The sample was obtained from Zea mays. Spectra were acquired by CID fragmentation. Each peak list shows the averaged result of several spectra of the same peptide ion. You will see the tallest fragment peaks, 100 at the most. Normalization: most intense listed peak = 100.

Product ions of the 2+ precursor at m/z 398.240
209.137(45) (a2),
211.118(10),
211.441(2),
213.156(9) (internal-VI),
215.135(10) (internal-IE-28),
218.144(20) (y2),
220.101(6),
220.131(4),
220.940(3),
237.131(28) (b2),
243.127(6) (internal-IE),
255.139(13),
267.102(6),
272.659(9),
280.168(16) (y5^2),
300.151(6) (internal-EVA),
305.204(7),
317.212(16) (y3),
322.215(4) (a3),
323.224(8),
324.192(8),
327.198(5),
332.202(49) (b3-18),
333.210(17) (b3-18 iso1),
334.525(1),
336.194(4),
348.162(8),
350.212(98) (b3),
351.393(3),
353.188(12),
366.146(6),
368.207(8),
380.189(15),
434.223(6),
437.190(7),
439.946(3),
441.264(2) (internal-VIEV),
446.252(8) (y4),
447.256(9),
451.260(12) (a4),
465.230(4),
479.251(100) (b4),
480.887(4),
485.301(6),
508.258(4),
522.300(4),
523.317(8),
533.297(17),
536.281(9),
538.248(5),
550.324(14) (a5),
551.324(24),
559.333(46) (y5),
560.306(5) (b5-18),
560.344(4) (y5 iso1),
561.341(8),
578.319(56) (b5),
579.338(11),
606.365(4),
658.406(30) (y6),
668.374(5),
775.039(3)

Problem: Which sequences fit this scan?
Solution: HVIEVAK - 98%

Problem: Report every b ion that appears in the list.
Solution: b2, b3, b4 and b5.

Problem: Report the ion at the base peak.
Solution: The ion observed at m/z 479.251 is b4. It represents the first 4 residues (HVIE), charge 1+.